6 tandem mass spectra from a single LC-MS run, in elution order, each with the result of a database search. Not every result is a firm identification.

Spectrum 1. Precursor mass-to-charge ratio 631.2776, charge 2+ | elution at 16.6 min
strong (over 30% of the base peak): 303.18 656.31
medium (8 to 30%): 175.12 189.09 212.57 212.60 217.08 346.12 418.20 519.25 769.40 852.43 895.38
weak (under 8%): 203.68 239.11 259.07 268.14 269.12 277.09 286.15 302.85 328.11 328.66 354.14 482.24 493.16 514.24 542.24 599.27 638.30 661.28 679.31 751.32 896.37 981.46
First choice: TDEM[+15.9949]LHTDQR (0.99)
Molecular formula: C49H80N16O21S; Species: Homo sapiens
Fragment assignments:
175.12  y(1)
189.09  a(2)
217.08  b(2)
239.11  internal-HT
259.07  internal-EM[+15.9949]-H2O
277.09  internal-EM[+15.9949]
286.15  y(2)-NH3
303.18  y(2)
328.11  b(3)-H2O
328.66  y(5)^2
346.12  b(3)
354.14  internal-HTD
418.20  y(3)
493.16  b(4)
514.24  y(8)-H2O^2
519.25  y(4)
542.24  b(5)-CH4SO
638.30  y(5)-H2O
656.31  y(5)
679.31  b(6)-CH4SO
769.40  y(6)
895.38  b(8)-CH4SO

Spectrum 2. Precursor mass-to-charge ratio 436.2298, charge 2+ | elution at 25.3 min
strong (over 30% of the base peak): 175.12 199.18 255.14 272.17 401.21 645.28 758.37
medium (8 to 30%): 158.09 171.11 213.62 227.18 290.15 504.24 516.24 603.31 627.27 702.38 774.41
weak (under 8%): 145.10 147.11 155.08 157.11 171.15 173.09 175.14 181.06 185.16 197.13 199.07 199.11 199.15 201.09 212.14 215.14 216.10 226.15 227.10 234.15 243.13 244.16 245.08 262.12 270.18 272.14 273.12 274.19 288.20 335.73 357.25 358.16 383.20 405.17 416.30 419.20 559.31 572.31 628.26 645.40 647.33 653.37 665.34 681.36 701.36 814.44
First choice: LLEDEPR (0.99)
Molecular formula: C37H62N10O14
Fragment assignments:
157.11  y(1)-H2O
158.09  y(1)-NH3
175.12  y(1)
199.11  internal-EP-CO
199.18  a(2)
215.14  internal-LE-CO
227.10  internal-EP
227.18  b(2)
243.13  internal-LE
245.08  internal-ED
255.14  y(2)-NH3
272.17  y(2)
358.16  internal-LED
383.20  y(3)-H2O
401.21  y(3)
516.24  y(4)
627.27  y(5)-H2O
628.26  y(5)-NH3
645.28  y(5)
758.37  y(6)

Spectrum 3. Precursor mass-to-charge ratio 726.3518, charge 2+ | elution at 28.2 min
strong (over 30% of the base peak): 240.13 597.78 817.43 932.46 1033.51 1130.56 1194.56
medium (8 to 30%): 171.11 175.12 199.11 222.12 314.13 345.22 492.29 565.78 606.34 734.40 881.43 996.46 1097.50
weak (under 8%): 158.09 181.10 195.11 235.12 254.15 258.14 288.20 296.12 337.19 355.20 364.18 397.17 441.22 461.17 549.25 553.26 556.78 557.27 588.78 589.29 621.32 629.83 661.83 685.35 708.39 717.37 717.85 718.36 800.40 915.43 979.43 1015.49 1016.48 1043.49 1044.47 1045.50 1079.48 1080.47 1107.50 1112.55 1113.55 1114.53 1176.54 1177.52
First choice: EKPTDM[+15.9949]QNFGLR (0.99)
Molecular formula: C61H98N18O21S; Species: Homo sapiens
Fragment assignments:
158.09  y(1)-NH3
171.11  internal-GL
175.12  y(1)
181.10  internal-PT-H2O
199.11  internal-PT
240.13  b(2)-H2O
258.14  b(2)
288.20  y(2)
296.12  internal-PTD-H2O
314.13  internal-PTD
337.19  b(3)-H2O
345.22  y(3)
355.20  b(3)
441.22  y(7)^2
461.17  internal-PTDM[+15.9949]
492.29  y(4)
549.25  y(9)^2
553.26  b(5)-H2O
565.78  y(10)-CH4SO^2
588.78  y(10)-H2O^2
597.78  y(10)^2
606.34  y(5)
629.83  y(11)-CH4SO^2
661.83  y(11)^2
717.37  y(6)-NH3
734.40  y(6)
817.43  y(7)-CH4SO
881.43  y(7)
932.46  y(8)-CH4SO
979.43  y(8)-NH3
996.46  y(8)
1033.51  y(9)-CH4SO
1080.47  y(9)-NH3
1097.50  y(9)
1130.56  y(10)-CH4SO
1176.54  y(10)-H2O
1177.52  y(10)-NH3
1194.56  y(10)

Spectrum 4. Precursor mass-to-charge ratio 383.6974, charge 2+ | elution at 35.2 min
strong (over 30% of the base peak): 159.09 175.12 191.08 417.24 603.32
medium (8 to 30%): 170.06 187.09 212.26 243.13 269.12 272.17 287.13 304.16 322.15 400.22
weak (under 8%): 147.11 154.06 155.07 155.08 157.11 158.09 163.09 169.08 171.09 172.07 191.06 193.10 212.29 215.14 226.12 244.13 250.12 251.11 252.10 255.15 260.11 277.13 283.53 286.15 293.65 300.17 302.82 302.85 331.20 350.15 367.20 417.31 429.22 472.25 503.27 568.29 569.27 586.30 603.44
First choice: unknown

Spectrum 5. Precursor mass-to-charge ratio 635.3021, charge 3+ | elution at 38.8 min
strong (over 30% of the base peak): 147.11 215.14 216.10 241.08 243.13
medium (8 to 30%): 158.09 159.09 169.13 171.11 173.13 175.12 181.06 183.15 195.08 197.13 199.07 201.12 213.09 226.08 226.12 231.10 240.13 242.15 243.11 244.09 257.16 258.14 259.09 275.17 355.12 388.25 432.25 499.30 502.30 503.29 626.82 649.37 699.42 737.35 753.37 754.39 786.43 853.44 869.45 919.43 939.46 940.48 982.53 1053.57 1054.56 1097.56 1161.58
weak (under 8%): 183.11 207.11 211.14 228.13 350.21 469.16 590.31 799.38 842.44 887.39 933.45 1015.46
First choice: IEEENQDLM[+15.9949]HFNLQK (0.99)
Molecular formula: C81H126N22O29S; Species: Homo sapiens
Fragment assignments:
147.11  y(1)
215.14  a(2)
243.13  b(2)
257.16  y(2)-H2O
258.14  y(2)-NH3
275.17  y(2)
388.25  y(3)
502.30  y(4)
649.37  y(5)
786.43  y(6)
887.39  y(14)-NH3^2
933.45  y(7)
1161.58  y(9)

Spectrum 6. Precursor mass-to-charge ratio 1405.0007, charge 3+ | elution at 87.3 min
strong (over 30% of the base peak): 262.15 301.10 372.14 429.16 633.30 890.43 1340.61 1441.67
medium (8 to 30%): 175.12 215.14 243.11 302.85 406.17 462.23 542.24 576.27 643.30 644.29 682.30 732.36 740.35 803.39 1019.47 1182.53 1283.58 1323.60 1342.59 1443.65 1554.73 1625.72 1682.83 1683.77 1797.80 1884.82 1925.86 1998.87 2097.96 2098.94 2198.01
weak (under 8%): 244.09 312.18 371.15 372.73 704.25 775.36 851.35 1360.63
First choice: none found

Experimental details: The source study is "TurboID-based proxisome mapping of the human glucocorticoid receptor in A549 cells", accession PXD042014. The sample analysed here came from Homo sapiens. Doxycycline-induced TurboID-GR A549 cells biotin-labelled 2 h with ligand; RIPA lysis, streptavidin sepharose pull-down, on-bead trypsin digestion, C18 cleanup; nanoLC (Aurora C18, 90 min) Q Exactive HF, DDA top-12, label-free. Sample conditions: strain: A549; material: cells; extract: streptavidin pull-down of biotinylated proteins. Digestion: trypsin. For these measurements the instrument was Q Exactive HF and fragmentation was done by HCD.